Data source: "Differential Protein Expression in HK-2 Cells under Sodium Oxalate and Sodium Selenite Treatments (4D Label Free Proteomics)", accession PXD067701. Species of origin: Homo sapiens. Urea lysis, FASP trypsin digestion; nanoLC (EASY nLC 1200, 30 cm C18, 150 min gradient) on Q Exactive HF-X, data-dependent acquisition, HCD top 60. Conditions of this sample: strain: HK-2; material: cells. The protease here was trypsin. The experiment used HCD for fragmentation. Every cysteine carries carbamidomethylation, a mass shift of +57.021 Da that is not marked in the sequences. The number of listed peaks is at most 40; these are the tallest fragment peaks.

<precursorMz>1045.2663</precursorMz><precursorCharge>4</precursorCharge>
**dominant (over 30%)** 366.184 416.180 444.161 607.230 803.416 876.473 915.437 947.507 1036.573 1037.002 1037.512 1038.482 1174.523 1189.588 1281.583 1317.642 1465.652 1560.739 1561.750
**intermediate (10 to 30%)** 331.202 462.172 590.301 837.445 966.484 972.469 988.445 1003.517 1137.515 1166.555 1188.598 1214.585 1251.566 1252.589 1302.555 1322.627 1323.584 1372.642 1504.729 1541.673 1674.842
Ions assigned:
y5 590.301
y8 +PLF 947.507
y11 +SGC 1251.566
y12 +A 1322.627
y28+++ 1038.482
b3 +EHV 366.184
b18++ 1037.002
b18++ iso1 1037.512
Call: EHVIDAFRPDVTSSSFQRPVNDMNIASGCPLFCPVSK
Confidence: 60%
Neutral mass: 4177.036 Da